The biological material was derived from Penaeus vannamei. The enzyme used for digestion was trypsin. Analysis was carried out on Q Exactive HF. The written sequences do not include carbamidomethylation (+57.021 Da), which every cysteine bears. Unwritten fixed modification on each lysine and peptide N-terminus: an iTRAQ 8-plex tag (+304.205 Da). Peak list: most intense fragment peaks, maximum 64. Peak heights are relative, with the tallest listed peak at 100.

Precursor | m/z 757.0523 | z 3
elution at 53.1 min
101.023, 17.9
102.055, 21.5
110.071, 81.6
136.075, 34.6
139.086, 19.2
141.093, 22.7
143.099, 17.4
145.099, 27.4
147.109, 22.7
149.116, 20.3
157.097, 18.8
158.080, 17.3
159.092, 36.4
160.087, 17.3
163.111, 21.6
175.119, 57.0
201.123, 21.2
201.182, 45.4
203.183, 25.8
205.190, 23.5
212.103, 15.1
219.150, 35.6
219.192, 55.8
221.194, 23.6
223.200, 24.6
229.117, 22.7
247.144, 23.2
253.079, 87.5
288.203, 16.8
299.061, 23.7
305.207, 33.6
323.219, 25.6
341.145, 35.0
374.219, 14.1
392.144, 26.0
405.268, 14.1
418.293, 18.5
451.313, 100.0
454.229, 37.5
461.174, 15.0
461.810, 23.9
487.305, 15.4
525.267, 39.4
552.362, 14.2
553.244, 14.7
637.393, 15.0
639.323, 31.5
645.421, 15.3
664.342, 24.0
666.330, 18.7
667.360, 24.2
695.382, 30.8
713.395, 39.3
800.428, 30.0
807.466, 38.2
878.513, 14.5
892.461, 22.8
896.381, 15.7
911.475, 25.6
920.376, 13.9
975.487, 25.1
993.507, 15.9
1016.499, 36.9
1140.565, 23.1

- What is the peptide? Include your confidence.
  1. TEEIDTFLSESPEIAQR [0.99]

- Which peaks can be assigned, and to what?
  175.119 is y1 | 374.219 is y3 | 487.305 is y4 | 713.395 is y6 | 800.428 is y7 | 1016.499 is y9 | 664.342 is b3 | 892.461 is b5 | 993.507 is b6 | 1140.565 is b7 | 695.382 is y6-H2O | 911.475 is y8-H2O | 975.487 is b6-H2O | 102.055 is E immonium

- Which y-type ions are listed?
  y1, y3, y4, y6, y7 and y9.

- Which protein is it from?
  Dynamin-1-like protein (C7M84_003194, A0A423TNS3), residues 175 to 191.

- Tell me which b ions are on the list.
  b3, b5, b6 and b7.